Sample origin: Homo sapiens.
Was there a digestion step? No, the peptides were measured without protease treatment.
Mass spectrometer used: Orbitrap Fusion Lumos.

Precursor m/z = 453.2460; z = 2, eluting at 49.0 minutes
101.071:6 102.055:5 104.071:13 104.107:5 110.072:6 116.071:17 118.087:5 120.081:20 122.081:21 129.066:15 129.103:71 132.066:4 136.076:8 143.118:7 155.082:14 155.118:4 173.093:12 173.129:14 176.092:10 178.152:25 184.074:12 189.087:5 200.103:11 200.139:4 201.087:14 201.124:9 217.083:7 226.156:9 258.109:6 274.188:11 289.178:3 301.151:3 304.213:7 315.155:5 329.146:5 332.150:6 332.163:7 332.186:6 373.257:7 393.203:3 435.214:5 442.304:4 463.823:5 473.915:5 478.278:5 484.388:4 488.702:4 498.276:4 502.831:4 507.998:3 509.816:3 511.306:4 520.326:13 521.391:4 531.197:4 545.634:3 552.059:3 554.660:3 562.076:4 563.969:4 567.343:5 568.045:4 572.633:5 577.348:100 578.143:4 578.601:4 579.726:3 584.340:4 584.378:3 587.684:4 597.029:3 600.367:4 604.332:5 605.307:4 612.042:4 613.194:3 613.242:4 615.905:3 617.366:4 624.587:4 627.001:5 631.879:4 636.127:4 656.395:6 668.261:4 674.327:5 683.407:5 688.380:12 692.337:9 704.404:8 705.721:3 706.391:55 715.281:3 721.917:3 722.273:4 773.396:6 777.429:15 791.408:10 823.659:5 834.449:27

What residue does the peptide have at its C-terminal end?
It is valine (V).

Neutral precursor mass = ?
904.477 Da, obtained as 2 × (m/z − 1.00728).

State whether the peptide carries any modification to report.
No, none.

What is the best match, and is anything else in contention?
AGAEGFVRV - 99%

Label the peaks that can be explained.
{"a2": 101.071, "immonium E": 102.055, "y1": 118.087, "immonium F": 120.081, "b2": 129.066, "b3": 200.103, "internal-GAE": 258.109, "y2": 274.188, "y5^2+": 289.178, "a4": 301.151, "b4": 329.146, "y3": 373.257, "y4": 520.326, "y5": 577.348, "y6-18": 688.380, "y6": 706.391, "y7": 777.429, "y8": 834.449}

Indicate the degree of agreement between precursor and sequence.
Referenced to the computed m/z of 453.2456, the error is +0.9 ppm.

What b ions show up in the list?
b2, b3 and b4.

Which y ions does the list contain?
y1, y2, y3, y4, y5, y6, y7 and y8.